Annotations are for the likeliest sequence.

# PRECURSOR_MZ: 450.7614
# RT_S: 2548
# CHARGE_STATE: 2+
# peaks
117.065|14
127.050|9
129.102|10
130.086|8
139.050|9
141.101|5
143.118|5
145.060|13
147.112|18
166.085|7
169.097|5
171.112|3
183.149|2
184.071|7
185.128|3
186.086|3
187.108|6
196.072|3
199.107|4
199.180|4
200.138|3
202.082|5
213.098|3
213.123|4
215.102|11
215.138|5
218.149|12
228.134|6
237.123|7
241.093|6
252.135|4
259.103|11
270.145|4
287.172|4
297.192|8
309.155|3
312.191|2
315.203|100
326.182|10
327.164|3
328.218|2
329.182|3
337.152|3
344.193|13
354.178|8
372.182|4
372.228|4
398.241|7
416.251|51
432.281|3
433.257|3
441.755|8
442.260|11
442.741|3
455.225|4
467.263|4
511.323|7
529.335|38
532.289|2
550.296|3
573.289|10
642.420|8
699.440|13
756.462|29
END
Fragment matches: y1 at 147.112, y2 at 218.149, y3 at 315.203, y4 at 416.251, y5 at 529.335, y6 at 642.420, y7 at 699.440, y8 at 756.462, b2 at 145.060, b3 at 202.082, b4 at 259.103, b5 at 372.182, y1-H2O at 129.102, y1-NH3 at 130.086, y2-H2O at 200.138, y3-H2O at 297.192, y4-H2O at 398.241, y5-H2O at 511.323, b2-H2O at 127.050, b3-H2O at 184.071, b4-H2O at 241.093, b5-H2O at 354.178, b6-H2O at 467.263, a2 at 117.065, a5 at 344.193, precursor-H2O²⁺ at 441.755, internal PA-CO at 141.101, internal GL-CO at 143.118, internal PA at 169.097, internal GL at 171.112, internal TP at 199.107, internal IT at 215.138, internal GGL at 228.134, internal TPA-H2O at 252.135, internal TPA at 270.145, internal ITP at 312.191
Proposed peptide: GSGGLITPAK 99%
PTMs: none
Formula: C39H69N11O13
Theoretical neutral mass: 899.5076 Da
Mass error: +0.7 ppm
Explained intensity: 77%
Observed mass: 899.508 Da
Order not fixed by the main ion series: G1-S2

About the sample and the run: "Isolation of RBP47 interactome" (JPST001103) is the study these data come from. Sample from Arabidopsis thaliana. Sample conditions: material: leaf; extract: anti-GFP immunoprecipitate, on-bead tryptic digest. Enzyme used for proteolysis: trypsin. The instrument was LTQ Orbitrap.